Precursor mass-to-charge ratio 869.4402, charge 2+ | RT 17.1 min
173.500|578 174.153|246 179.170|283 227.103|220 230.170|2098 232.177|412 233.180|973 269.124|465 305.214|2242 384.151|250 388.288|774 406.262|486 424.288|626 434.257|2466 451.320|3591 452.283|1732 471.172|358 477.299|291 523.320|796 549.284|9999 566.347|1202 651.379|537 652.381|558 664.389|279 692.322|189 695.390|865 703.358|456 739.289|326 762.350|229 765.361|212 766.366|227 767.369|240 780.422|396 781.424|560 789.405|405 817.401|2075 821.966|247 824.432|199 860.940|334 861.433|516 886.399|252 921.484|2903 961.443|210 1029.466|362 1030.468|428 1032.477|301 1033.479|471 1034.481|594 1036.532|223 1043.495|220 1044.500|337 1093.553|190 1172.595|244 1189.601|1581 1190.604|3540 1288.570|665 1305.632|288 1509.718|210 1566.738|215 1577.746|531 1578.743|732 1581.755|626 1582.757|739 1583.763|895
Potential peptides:
  [+304.2071]-EDPGNPEEDK[+304.2071] 99%
Modifications: a TMTpro tag on the N-terminus and a TMTpro tag on K10 | Formula: C61[13C]14H118N14[15N]4O28 | Error: -3.2 ppm | Intensity explained: 54% | Backbone bonds with an ion: 8 of 9 | Precursor neutral mass: 1736.866 Da | Order taken from the database: P3-G4
Interpreted peaks:
internal PE 227.103
internal PGN 269.124
tag ion 305.214
internal DPGN 384.151
a1 406.262
b1 434.257
y1 451.320
internal PEED 471.172
b2 549.284
y2 566.347
y3 695.390
b4 703.358
a5 789.405
b5 817.401
y4 824.432
y5 921.484
b7 1043.495
y8 1189.601

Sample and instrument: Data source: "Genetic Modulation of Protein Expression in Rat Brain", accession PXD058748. This sample is of Rattus norvegicus origin. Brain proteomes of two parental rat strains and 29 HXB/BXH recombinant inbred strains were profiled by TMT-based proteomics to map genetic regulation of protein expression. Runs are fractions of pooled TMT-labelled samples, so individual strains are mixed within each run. Sample details: material: whole brain. The digestion used trypsin. Instrument and fragmentation method: Orbitrap Fusion, HCD.